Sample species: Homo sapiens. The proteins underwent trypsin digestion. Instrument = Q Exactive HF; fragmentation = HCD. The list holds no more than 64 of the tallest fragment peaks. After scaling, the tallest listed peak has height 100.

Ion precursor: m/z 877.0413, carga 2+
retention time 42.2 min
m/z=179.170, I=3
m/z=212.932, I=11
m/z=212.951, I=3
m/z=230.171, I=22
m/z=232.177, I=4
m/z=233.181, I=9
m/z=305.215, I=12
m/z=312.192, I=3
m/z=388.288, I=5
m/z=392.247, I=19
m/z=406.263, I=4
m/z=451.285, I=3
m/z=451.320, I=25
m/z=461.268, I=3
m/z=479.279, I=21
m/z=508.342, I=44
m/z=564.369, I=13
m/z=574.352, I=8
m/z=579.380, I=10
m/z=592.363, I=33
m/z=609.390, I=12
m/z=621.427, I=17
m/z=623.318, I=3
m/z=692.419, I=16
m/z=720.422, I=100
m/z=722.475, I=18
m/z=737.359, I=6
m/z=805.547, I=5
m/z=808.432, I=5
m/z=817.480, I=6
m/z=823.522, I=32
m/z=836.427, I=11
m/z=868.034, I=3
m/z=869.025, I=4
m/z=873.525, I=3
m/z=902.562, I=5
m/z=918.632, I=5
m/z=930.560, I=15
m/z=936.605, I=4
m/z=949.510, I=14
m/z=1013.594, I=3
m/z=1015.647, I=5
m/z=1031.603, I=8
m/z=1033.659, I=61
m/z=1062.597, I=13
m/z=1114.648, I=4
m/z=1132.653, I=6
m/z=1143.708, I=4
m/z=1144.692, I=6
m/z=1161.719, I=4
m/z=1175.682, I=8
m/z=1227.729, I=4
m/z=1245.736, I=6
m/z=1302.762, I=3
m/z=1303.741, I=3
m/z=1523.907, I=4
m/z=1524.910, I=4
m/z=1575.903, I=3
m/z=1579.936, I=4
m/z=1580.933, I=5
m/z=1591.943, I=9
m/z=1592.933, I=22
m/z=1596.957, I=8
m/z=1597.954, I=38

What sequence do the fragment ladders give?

Precursor m/z 877.0413, charge 2+, neutral mass 1752.068 Da.

y series | from C-terminus | start H2O + H+ (19.018):
y1 451.320: +432.302 = K(+304.21)
y2 508.342: +57.022 = G
y3 621.427: +113.085 = L/I
y4 722.475: +101.048 = T
y5 823.522: +101.047 = T
y6 936.605: +113.083 = L/I
y7 1033.659: +97.054 = P
y8 1161.719: +128.060 = Q
Beyond the last y ion, up to the whole peptide (MH+): 591.36 = a gap consistent with M + R, after taking off the terminal +304.21

b ladder from the N-terminus, baseline proton = 1.007:
b1 392.247: +391.240 = S with the terminal +304.21
b2 479.279: +87.032 = S
b3 592.363: +113.084 = L/I
b4 720.422: +128.059 = Q
b5 817.480: +97.058 = P
b6 930.560: +113.080 = L/I
b7 1031.603: +101.043 = T
b8 1132.653: +101.050 = T
b9 1245.736: +113.083 = L/I
b10 1302.762: +57.026 = G
Difference between MH+ less water and the last b ion: 432.30 = K(+304.21)

Calculated mass 1752.064 Da; matched peptide [TMTpro]-SSLQPITTLGK[TMTpro]. These steps cannot tell L from I.

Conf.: 0.99
Ion assignments:
- b4, 720.422
- y7, 1033.659
- y2, 508.342
- b3, 592.363
- y5, 823.522
- y1, 451.320
- b2, 479.279
- b1, 392.247
- y4, 722.475
- y3, 621.427
- b6, 930.560
- a3, 564.369
- tag ion, 305.215
- b3-H2O, 574.352
- b7, 1031.603
- b8, 1132.653
- b9, 1245.736
- b5, 817.480
- y8-NH3, 1144.692
- a6, 902.562
- y7-H2O, 1015.647
- b9-H2O, 1227.729
- b8-H2O, 1114.648
- y6, 936.605
- y8, 1161.719
- y8-H2O, 1143.708
- b2-H2O, 461.268
- b10, 1302.762
- precursor-H2O^2, 868.034
- a2, 451.285
- b7-H2O, 1013.594
- int(PIT), 312.192